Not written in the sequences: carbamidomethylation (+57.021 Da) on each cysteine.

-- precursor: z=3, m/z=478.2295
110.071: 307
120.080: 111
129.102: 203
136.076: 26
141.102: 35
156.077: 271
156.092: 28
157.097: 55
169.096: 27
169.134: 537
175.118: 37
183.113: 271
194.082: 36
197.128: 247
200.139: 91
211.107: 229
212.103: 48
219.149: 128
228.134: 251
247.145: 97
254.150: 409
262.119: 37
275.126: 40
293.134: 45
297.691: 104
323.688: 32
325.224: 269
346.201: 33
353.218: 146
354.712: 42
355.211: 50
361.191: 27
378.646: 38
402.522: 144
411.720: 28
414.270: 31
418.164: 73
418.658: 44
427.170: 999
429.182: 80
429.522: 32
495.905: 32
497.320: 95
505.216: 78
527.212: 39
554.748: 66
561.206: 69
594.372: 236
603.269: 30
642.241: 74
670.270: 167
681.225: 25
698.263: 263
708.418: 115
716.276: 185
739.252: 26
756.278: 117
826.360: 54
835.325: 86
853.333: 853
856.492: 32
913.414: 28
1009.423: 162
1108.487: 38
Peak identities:
- 156.077: y_1
- 293.134: y_2
- 527.212: y_4
- 642.241: y_5
- 756.278: y_6
- 378.646: y_6(2+)
- 853.333: y_7
- 427.170: y_7(2+)
- 1009.423: y_9
- 505.216: y_9(2+)
- 1108.487: y_10
- 554.748: y_10(2+)
- 603.269: y_11(2+)
- 402.522: y_11(3+)
- 228.134: b_2
- 275.126: y_2-H2O
- 739.252: y_6-NH3
- 835.325: y_7-H2O
- 418.164: y_7-H2O(2+)
- 418.658: y_7-NH3(2+)
- 211.107: b_2-NH3
- 200.139: a_2
- 129.102: int. VG-CO
- 157.097: int. VG
- 169.134: int. PV-CO
- 197.128: int. PV
- 212.103: int. NP
- 254.150: int. PVG
- 353.218: int. PVGV
- 561.206: int. PNDD[Dehydrated]H
- 698.263: int. PNDD[Dehydrated]HH
- 110.071: immonium H
Leading candidate: LNPVGVPNDD[Dehydrated]HHH (0.65); else LNPVGVPND[Dehydrated]DHHH (0.20)
Same sequence; the site is what is uncertain.
Source protein: Cytochrome c oxidase subunit 4, mitochondrial (COX4, P04037)
Protein positions: 143-155
Organism: Saccharomyces cerevisiae
Measured neutral mass: 1431.667 Da

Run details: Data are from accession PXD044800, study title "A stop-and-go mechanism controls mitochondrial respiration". Sample origin: Saccharomyces cerevisiae. The study asks how assembly of respiratory complex IV and ATP synthase (complex V) is coordinated in yeast mitochondria, identifying the protein Mra1 as a brake on complex IV assembly. Mitochondria from wild-type and knockout yeast were analysed by complexome profiling (blue-native gel slices) and by differential label-free proteomics of triplicate mitochondrial preparations. Sample details: material: mitochondria. The digest was prepared with trypsin. MS used: Orbitrap Exploris 480.